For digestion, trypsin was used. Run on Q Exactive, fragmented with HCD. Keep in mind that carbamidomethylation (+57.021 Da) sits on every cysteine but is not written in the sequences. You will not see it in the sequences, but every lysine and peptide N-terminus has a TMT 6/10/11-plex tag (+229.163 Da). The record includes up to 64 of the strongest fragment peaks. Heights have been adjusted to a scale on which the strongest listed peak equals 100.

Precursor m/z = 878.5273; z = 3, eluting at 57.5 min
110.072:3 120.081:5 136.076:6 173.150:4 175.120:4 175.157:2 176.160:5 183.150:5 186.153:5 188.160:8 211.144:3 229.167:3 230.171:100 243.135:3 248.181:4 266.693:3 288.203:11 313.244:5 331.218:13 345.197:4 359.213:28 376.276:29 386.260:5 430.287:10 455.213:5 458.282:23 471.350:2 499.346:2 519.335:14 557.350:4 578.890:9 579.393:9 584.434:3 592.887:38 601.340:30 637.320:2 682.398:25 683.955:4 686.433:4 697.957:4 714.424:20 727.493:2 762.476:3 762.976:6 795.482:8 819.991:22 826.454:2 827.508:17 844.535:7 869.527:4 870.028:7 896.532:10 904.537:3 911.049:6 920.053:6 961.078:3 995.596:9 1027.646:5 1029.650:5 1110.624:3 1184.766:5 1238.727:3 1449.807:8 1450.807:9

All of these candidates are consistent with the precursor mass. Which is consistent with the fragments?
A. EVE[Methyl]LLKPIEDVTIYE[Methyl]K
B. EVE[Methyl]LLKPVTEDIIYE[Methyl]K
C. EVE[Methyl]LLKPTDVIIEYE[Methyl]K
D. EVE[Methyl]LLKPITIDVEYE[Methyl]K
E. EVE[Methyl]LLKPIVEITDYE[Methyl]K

Answer: A

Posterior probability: 90%
Matched peaks:
136.076,imm. Y
183.150,internal PI-CO
211.144,internal PI
230.171,cleaved tag
243.135,internal VE[Methyl]
331.218,a1
359.213,b1
376.276,y1
430.287,a2
455.213,internal PIED
458.282,b2
471.350,internal LK
519.335,y2
584.434,internal LLK
592.887,b6 2+
601.340,b3
682.398,y3
686.433,a4
697.957,b8 2+
714.424,b4
727.493,internal E[Methyl]LLK
762.476,b9 2+
795.482,y4
819.991,b10 2+
827.508,b5
869.527,b11 2+
870.028,b11 2+ isotope
896.532,y5
911.049,b12-H2O 2+
920.053,b12 2+
995.596,y6
1110.624,y7
1184.766,b6
1449.807,y10
1450.807,y10 isotope